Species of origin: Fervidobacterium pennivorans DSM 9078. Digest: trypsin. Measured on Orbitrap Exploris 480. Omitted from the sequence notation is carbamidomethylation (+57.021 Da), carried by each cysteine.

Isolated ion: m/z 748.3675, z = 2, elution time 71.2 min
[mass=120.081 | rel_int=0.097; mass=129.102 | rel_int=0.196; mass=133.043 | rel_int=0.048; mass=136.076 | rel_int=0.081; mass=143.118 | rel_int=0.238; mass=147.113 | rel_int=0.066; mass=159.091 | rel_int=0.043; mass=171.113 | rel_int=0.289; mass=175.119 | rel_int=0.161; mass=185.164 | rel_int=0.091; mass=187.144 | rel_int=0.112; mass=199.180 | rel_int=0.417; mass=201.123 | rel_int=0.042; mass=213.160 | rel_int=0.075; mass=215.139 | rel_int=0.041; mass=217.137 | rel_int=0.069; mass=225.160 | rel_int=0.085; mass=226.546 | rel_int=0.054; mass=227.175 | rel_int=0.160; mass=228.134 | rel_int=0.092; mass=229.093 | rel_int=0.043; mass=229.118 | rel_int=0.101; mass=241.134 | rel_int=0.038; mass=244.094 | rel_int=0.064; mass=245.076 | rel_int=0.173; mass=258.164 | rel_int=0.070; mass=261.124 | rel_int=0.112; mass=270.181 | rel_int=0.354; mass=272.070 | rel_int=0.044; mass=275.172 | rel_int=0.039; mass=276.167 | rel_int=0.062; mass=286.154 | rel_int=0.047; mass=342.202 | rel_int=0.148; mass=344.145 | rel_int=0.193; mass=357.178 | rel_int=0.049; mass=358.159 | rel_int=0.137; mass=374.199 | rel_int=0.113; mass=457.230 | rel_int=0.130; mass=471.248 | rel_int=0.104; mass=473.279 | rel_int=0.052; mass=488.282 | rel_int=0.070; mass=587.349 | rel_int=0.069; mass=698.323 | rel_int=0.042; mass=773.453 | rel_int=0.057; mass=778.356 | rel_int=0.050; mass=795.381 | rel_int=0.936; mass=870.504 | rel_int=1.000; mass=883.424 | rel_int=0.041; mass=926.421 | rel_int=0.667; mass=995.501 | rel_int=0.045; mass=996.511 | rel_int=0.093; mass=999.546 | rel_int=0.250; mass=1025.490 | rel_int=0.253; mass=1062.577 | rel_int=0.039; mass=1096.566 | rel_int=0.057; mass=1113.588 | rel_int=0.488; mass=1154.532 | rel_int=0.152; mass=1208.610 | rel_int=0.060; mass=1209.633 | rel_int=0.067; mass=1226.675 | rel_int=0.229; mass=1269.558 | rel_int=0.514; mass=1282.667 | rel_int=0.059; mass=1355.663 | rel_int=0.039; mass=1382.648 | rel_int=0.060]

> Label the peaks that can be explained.
175.119 = y(1)+, 276.167 = y(2)+, 698.323 = y(5)+, 795.381 = y(6)+, 926.421 = y(7)+, 1025.490 = y(8)+, 1154.532 = y(9)+, 1269.558 = y(10)+, 1382.648 = y(11)+, 227.175 = b(2)+, 342.202 = b(3)+, 471.248 = b(4)+, 778.356 = y(6)-NH3+, 199.180 = a(2)+, 344.145 = internal DEV, 358.159 = internal LDE, 457.230 = internal LDEV, 133.043 = imm. C(cam), 136.076 = imm. Y

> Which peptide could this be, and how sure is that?
ILDEVMPYCVTR
Estimated confidence: very strong
Not ruled out: none
Likely also present: GIVLNEPSVVAIER [z=2] - 171.113 = b(2)+, 270.181 = b(3)+, 488.282 = y(4)+, 587.349 = y(5)+, 773.453 = y(7)+, 870.504 = y(8)+, 999.546 = y(9)+, 1113.588 = y(10)+, 1226.675 = y(11)+